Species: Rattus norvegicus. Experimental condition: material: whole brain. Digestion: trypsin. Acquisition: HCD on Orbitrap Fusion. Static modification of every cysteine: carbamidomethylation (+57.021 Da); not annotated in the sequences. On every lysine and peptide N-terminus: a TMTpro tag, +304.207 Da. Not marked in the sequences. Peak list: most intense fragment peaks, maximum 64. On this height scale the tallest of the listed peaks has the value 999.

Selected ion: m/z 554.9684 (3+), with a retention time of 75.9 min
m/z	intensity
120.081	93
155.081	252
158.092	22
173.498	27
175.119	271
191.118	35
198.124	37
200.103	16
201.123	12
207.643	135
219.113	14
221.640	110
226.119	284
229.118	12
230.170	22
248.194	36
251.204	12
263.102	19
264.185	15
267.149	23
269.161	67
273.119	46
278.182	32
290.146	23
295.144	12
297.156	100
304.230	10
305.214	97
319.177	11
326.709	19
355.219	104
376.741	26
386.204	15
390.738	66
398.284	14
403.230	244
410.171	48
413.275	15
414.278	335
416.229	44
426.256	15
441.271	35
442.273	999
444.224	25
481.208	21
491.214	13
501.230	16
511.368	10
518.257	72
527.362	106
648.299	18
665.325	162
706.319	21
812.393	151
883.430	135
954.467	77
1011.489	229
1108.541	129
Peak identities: 175.12 y(1), 290.15 y(2), 403.23 y(3), 518.26 y(4), 665.33 y(5), 812.39 y(6), 883.43 y(7), 954.47 y(8), 1011.49 y(9), 1108.54 y(10), 442.27 b(1), 221.64 b(1) 2+, 278.18 b(2) 2+, 326.71 b(3) 2+, 355.22 b(4) 2+, 390.74 b(5) 2+, 426.26 b(6) 2+, 158.09 y(1)-NH3, 273.12 y(2)-NH3, 386.20 y(3)-NH3, 501.23 y(4)-NH3, 648.30 y(5)-NH3, 414.28 a(1), 527.36 a(2), 155.08 internal PG, 191.12 internal AF-CO, 200.10 internal GAA, 201.12 internal DI-CO, 219.11 internal AF, 226.12 internal PGA, 229.12 internal DI, 263.10 internal FD, 267.15 internal FF-CO, 295.14 internal FF, 297.16 internal PGAA, 410.17 internal FFD, 444.22 internal PGAAF, 481.21 internal AFFD, 491.21 internal FDID, 120.08 immonium F, 305.21 intact tag
Leading candidate: HIPGAAFFDIDR
Probability: 0.99
Mods: only the fixed ones
Explained intensity: 89%
Cleavages seen: 11 of 11
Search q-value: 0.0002
Protein match: 3-mercaptopyruvate sulfurtransferase (Mpst, P97532)